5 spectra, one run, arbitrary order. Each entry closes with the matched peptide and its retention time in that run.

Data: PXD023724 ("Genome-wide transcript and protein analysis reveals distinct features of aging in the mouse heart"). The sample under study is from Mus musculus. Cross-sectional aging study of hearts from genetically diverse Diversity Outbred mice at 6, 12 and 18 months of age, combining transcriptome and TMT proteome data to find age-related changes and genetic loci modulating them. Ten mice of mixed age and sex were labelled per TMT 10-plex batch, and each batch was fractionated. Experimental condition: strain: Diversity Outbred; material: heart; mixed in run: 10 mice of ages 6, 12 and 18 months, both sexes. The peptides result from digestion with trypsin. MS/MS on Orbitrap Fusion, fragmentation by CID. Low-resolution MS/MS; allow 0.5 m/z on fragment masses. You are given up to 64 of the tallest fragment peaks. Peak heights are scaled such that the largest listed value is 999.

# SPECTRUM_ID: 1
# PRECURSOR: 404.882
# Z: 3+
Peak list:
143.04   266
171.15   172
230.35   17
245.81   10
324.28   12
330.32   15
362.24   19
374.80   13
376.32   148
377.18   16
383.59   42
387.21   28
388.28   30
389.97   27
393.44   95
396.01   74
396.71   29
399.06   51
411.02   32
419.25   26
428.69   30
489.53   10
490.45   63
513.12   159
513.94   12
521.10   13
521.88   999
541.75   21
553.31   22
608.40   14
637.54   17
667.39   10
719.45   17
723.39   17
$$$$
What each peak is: 376.32 (y1 +K(tmt)); 490.45 (y2 +N); 719.45 (y4 +ND); 428.69 (y5 2+ +H); 521.88 (y6 2+ +W); 171.15 (b2 +GI); 608.40 (b5 +WHN); 723.39 (b6 +D); 419.25 (b7 2+ +N); 143.04 (a2); 513.12 (y6-H2O 2+ or y6-NH3 2+); 399.06 (parent-H2O 3+); 377.18 (y1 isotope)
Ranking:
- GIWHNDNK(tmt) (confidence 99%)
RT: 14.2 min

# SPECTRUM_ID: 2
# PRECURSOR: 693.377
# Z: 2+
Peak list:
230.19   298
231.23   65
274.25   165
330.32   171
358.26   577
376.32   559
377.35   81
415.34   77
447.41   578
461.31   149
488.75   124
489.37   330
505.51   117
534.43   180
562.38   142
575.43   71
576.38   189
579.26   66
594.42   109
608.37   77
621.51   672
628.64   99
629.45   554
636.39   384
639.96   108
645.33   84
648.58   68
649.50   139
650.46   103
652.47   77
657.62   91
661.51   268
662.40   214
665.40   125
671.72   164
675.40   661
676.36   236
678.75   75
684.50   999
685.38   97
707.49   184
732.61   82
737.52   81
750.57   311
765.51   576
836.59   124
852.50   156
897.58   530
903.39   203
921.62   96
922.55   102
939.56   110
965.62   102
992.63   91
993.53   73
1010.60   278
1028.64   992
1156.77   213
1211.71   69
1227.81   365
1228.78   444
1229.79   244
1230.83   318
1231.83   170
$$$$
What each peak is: 376.32 (y1 +K(tmt)); 447.41 (y2 +A); 534.43 (y3 +S); 621.51 (y4 +S); 750.57 (y5 +E); 897.58 (y6 +F); 1028.64 (y7 +M); 358.26 (b1 +(tmt)-Q); 489.37 (b2 +M); 636.39 (b3 +F); 765.51 (b4 +E); 852.50 (b5 +S); 939.56 (b6 +S); 1010.60 (b7 +A); 921.62 (b6-H2O); 922.55 (b6-NH3); 992.63 (b7-H2O); 330.32 (a1); 461.31 (a2); 608.37 (a3); 737.52 (a4); 684.50 (parent-H2O 2+); 377.35 (y1 isotope)
Ranking:
- (tmt)-QMFESSAK(tmt) (confidence 99%)
RT: 35.9 min

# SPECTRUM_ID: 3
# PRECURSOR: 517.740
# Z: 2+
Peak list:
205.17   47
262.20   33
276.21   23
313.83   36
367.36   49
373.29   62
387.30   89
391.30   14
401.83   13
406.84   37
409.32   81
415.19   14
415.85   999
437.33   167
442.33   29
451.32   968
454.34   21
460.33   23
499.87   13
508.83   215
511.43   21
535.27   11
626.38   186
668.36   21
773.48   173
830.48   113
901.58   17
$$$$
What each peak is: 205.17 (y2 +AD); 262.20 (y3 +G); 409.32 (y4 +F); 668.36 (y7 +SGD); 367.36 (b1 +(tmt)-H); 454.34 (b2 +S); 511.43 (b3 +G); 626.38 (b4 +D); 313.83 (b4 2+); 773.48 (b5 +F); 387.30 (b5 2+); 830.48 (b6 +G); 415.85 (b6 2+); 901.58 (b7 +A); 451.32 (b7 2+); 391.30 (y4-H2O); 437.33 (b2-NH3); 508.83 (parent-H2O 2+)
Ranking:
- (tmt)-HSGDFGAD (confidence 99%)
RT: 11.4 min

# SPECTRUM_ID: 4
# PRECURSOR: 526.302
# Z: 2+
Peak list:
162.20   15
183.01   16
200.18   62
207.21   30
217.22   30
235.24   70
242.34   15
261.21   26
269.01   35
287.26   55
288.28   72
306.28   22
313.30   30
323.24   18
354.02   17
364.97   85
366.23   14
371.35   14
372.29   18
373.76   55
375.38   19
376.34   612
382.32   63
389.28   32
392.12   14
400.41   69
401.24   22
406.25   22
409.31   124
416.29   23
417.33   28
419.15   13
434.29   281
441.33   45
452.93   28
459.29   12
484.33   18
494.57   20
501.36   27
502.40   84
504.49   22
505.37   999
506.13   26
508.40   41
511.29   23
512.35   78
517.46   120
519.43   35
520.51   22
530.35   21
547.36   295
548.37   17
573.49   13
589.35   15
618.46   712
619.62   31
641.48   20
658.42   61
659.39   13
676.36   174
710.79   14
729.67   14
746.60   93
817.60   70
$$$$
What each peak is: 376.34 (y1 +K(tmt)); 505.37 (y2 +E); 618.46 (y3 +L); 746.60 (y4 +Q); 373.76 (y4 2+); 817.60 (y5 +A); 409.31 (y5 2+); 452.93 (y6 2+ +S); 235.24 (b2 +FS); 306.28 (b3 +A); 434.29 (b4 +Q); 547.36 (b5 +L); 676.36 (b6 +E); 364.97 (y4-H2O 2+); 217.22 (b2-H2O); 288.28 (b3-H2O); 416.29 (b4-H2O); 417.33 (b4-NH3); 530.35 (b5-NH3); 658.42 (b6-H2O); 207.21 (a2); 406.25 (a4); 517.46 (parent-H2O 2+); 548.37 (b5 isotope); 619.62 (y3 isotope)
Ranking:
- FSAQLEK(tmt) (confidence 99%)
RT: 29.5 min

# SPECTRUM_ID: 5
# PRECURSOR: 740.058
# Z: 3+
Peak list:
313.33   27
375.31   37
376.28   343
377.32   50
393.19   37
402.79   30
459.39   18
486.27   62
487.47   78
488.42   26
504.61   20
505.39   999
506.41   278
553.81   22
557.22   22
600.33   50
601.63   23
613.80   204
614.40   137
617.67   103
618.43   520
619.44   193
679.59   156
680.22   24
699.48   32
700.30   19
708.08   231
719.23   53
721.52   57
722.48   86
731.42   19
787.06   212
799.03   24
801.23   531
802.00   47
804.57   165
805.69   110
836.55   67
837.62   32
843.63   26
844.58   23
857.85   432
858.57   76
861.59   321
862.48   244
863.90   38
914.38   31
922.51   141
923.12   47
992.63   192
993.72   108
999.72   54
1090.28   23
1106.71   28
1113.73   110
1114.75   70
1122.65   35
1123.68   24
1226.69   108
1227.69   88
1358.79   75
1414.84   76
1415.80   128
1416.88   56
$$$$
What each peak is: 376.28 (y1 +K(tmt)); 505.39 (y2 +E); 618.43 (y3 +L); 804.57 (y4 +W); 402.79 (y4 2+); 861.59 (y5 +G); 992.63 (y6 +M); 799.03 (y11 2+); 393.19 (b1 +(tmt)-Y); 721.52 (b5); 836.55 (b6 +D); 999.72 (b7 +Y); 1113.73 (b8 +N); 1226.69 (b9 +I); 613.80 (b9 2+); 679.59 (b10 2+ +M); 1414.84 (b11 +G); 708.08 (b11 2+); 801.23 (b12 2+ +W); 857.85 (b13 2+ +L); 487.47 (y2-H2O); 843.63 (y5-H2O); 377.32 (y1 isotope); 506.41 (y2 isotope); 619.44 (y3 isotope); 805.69 (y4 isotope); 837.62 (b6 isotope); 993.72 (y6 isotope); 1114.75 (b8 isotope); 1227.69 (b9 isotope)
Ranking:
- (tmt)-YAGTVDYNIMGWLEK(tmt) (confidence 99%)
RT: 170.1 min